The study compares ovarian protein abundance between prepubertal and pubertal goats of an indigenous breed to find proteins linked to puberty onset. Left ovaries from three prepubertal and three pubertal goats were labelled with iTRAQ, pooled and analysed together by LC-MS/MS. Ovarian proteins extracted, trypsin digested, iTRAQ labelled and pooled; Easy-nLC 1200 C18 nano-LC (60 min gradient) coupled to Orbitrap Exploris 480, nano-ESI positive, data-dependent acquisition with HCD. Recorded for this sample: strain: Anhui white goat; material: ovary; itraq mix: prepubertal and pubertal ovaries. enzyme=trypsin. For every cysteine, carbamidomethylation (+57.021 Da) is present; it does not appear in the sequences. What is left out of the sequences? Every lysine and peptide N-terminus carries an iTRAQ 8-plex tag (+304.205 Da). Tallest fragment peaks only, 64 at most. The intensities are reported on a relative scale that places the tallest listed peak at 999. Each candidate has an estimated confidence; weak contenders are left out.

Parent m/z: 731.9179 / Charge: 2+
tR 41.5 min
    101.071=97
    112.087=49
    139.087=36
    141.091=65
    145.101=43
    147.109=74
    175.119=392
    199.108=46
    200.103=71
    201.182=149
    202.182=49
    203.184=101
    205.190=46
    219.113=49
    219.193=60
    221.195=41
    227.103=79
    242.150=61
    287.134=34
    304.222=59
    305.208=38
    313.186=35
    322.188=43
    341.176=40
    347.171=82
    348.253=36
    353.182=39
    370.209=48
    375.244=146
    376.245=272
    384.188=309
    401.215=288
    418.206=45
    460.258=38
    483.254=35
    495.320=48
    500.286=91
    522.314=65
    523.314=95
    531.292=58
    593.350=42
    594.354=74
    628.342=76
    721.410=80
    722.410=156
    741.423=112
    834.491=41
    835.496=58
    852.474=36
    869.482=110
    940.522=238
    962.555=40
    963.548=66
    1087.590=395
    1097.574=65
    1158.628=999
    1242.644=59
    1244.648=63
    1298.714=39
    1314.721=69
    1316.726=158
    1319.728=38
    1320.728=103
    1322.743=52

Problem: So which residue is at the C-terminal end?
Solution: It is arginine (R).

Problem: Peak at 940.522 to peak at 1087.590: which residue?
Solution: The gap is 147.068, which matches phenylalanine (F), residue mass 147.068.

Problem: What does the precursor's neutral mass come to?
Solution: 1461.821 Da, where the mass equals 2 times (m/z − 1.00728).

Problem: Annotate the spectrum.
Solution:
mz,ion
175.119,y1
401.215,y3
500.286,y4
628.342,y5
741.423,y6
869.482,y7
940.522,y8
1087.590,y9
376.245,b1
523.314,b2
594.354,b3
722.410,b4
835.496,b5
963.548,b6
287.134,y2-NH3
384.188,y3-NH3
483.254,y4-NH3
348.253,a1
495.320,a2
199.108,internal PE-CO
200.103,internal AQ
219.113,internal FA
227.103,internal PE
242.150,internal QL
313.186,internal AQL
347.171,internal FAQ
370.209,internal QLQ
101.071,Q immonium
112.087,R-NH3 immonium

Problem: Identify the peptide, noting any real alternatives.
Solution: AFAQLQVPER, probability 99%

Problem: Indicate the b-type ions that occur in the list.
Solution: b1, b2, b3, b4, b5 and b6.

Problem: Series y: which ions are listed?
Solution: y1, y3, y4, y5, y6, y7, y8 and y9.

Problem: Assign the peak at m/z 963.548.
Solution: The peak at m/z 963.548 belongs to b6, i.e. the first 6 residues (AFAQLQ), charge 1+.